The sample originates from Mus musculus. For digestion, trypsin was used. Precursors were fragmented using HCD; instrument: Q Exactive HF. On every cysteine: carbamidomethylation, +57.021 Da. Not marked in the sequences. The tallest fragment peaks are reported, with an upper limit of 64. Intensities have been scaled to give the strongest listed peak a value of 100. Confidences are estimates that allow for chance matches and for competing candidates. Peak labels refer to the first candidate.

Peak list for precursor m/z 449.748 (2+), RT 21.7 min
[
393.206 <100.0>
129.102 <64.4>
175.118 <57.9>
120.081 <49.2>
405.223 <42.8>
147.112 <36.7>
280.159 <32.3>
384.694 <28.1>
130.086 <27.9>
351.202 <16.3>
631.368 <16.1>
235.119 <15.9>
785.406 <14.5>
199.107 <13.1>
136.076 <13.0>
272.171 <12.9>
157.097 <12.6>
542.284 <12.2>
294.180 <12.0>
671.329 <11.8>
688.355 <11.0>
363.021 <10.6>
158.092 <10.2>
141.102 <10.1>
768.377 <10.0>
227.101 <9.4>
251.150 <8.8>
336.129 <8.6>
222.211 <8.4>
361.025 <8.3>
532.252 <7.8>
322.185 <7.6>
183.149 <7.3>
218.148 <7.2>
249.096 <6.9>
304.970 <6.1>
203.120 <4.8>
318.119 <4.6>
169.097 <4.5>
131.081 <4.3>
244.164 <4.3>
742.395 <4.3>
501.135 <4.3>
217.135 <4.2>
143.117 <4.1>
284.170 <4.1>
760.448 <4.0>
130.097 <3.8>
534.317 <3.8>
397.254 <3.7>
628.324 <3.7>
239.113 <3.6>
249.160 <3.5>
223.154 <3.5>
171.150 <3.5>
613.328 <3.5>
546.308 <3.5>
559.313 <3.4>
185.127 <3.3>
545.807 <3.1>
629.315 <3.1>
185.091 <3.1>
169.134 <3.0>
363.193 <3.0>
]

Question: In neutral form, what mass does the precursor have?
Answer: By the relation M = (m/z − 1.00728) × 2, M is 897.481 Da.

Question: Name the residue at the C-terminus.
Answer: It is arginine (R).

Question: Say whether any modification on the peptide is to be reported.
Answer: No.

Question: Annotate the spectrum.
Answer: 393.21 y6++, 175.12 y1, 280.16 y4++, 384.69 y6-NH3++, 785.41 y6, 272.17 y2, 542.28 y4-NH3, 671.33 y5-NH3, 688.36 y5, 158.09 y1-NH3, 768.38 y6-NH3, 183.15 a2, 559.31 y4

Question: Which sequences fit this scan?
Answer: LPEMRPR 95%

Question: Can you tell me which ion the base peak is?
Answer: That's y6++ at m/z 393.206, in other words the last 6 residues (PEMRPR), charge 2+.

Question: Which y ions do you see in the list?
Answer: y1, y2, y4, y5 and y6.